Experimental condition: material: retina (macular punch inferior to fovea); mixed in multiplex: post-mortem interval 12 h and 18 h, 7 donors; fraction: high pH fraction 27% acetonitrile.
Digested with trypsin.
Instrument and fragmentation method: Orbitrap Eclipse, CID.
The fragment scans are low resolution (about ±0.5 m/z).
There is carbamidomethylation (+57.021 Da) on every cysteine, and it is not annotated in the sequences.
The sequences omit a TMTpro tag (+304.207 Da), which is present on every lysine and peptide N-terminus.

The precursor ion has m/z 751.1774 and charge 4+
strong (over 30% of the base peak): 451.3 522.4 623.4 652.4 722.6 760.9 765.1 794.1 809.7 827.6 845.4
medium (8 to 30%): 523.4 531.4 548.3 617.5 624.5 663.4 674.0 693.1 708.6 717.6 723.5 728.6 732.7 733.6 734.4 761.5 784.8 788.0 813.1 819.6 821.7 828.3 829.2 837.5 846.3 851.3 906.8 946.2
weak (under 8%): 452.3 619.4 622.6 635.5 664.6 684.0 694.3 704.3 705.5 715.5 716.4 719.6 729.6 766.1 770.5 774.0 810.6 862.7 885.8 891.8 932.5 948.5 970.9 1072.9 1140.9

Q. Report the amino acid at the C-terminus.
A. Lysine (K).

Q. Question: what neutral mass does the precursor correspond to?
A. 3000.680 Da, calculated as (m/z − 1.00728) × 4.

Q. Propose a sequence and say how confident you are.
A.
1) LDSAQLEGDLSLADKDVTAK - very high

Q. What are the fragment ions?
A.
ion	m/z
y1	451.3
y1 M+1	452.3
y2	522.4
y2 M+1	523.4
b9²⁺	617.5
y3	623.4
y3 M+1	624.5
y6²⁺	635.5
a4	663.4
b10²⁺	674.0
y7²⁺	693.1
y4-NH3	705.5
b11-H2O²⁺	708.6
b11²⁺	717.6
y4	722.6
y4 M+1	723.5
y8²⁺ or y15³⁺	728.6
b12-H2O²⁺	765.1
b12²⁺	774.0
b13²⁺	809.7
y5	837.5
b6	932.5
b16²⁺	1140.9

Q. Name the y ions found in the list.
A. y1, y2, y3, y4, y5, y6 and y7.

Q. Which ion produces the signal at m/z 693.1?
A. The signal at m/z 693.1 is annotated y7²⁺: the last 7 residues (DKDVTAK), charge 2+.

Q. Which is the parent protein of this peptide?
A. Protein AHNAK2 (AHNAK2, Q8IVF2), residues 3780 to 3799.